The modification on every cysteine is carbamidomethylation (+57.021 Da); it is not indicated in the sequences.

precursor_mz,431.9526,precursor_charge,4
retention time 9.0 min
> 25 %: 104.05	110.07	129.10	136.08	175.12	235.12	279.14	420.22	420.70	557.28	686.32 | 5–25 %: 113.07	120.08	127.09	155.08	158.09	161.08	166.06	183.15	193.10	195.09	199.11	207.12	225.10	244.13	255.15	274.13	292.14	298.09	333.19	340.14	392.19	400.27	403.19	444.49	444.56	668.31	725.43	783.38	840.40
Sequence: LPHGYEGMGPEHSSAR
How sure: fairly high
Modified residues: none
Chemical formula: C73H109N23O24S
Error: +4.4 ppm
Intensity explained: 75%
Precursor neutral mass: 1723.781 Da
Specificity: one end was not made by the enzyme
Residues the ladder does not order: L1-M8, S14-A15
Ion assignments: 104.05 -> immonium M, 110.07 -> immonium H, 127.09 -> GP-28 internal, 136.08 -> immonium Y, 155.08 -> GP internal, 158.09 -> y1-17, 175.12 -> y1, 183.15 -> a2, 195.09 -> HG internal, 207.12 -> PH-28 internal, 225.10 -> HS internal, 235.12 -> PH internal, 279.14 -> y5^2, 292.14 -> PHG internal, 333.19 -> y3, 392.19 -> y7^2, 403.19 -> y4-17, 420.22 -> y4, 420.70 -> y8^2, 557.28 -> y5, 668.31 -> y6-18, 686.32 -> y6, 783.38 -> y7, 840.40 -> y8

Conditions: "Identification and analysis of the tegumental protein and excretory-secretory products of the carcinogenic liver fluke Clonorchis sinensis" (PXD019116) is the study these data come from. Species listed for the study: Rattus norvegicus and Clonorchis sinensis. Experimental condition: time: adult stage. Protease for the digest: trypsin. Which instrument? LTQ Orbitrap Elite.